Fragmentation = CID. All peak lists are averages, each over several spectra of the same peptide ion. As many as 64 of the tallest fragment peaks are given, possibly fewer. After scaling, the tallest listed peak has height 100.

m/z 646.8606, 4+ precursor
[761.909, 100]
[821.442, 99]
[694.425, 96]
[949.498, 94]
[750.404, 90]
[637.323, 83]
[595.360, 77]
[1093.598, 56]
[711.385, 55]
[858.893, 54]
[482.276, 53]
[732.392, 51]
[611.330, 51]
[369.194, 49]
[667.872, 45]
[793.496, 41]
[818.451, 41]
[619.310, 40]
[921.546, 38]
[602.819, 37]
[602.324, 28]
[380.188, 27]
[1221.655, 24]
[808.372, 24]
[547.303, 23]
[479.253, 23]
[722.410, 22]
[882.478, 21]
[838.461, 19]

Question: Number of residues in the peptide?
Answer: Residue count: 24.

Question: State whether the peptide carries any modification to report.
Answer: Nope.

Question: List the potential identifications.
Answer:
- LHEVGTLAQITSIQGDQVVLLGHR: 0.99

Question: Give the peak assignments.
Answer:
369.194 y3
380.188 b3
479.253 b4
482.276 y4
547.303 y10²⁺
595.360 y5
602.324 y11-H2O²⁺
602.819 y11-NH3²⁺
611.330 y11²⁺
619.310 b6-H2O
637.323 b6
667.872 y12²⁺
694.425 y6
711.385 y13²⁺
722.410 a7
732.392 b7-H2O
750.404 b7
761.909 y14²⁺
793.496 y7
818.451 y15²⁺
821.442 b8
882.478 y16²⁺
921.546 y8
949.498 b9
1093.598 y10
1221.655 y11